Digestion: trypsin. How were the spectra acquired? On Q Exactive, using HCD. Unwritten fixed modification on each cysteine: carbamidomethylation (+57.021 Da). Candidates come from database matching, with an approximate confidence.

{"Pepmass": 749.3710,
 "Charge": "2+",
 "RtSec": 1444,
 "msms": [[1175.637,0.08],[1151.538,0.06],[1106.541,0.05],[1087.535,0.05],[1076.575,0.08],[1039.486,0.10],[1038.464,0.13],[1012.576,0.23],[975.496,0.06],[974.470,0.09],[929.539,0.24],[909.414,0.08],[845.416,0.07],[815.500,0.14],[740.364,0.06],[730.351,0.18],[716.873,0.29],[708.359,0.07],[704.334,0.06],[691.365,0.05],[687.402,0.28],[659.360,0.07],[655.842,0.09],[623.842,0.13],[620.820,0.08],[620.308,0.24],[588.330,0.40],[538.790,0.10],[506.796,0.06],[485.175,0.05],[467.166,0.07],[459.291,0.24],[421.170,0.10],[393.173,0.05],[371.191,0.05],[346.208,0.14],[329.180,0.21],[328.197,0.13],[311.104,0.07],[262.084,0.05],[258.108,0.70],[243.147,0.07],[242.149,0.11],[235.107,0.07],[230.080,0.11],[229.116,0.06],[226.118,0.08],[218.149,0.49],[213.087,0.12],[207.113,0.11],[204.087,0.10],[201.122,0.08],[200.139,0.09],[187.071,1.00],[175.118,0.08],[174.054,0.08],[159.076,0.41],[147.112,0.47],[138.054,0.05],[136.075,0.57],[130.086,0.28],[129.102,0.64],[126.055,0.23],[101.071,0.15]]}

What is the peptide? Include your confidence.
  DAAYM[Oxidation]NKVELEAK (strong)

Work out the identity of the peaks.
187.071 -> b2, 258.108 -> b3, 129.102 -> y1-H2O, 136.075 -> Imm-Y, 218.149 -> y2, 147.112 -> y1, 159.076 -> a2, 130.086 -> y1-NH3, 329.180 -> y3-H2O, 207.113 -> internal AY-CO, 421.170 -> b4, 200.139 -> y2-H2O, 909.414 -> b8, 620.820 -> y10++, 201.122 -> y2-NH3, 311.104 -> internal YM[Oxidation], 235.107 -> internal AY, 845.416 -> b8-CH4SO, 1151.538 -> b10, 229.116 -> internal VE, 740.364 -> prec-H2O++, 262.084 -> internal M[Oxidation]N, 1087.535 -> b10-CH4SO, 393.173 -> a4

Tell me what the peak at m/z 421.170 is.
The peak at m/z 421.170 is assigned to b4, which represents the first 4 residues (DAAY), charge 1+.

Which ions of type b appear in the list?
b2, b3, b4, b8 and b10.

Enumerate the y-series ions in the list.
y1, y2 and y10.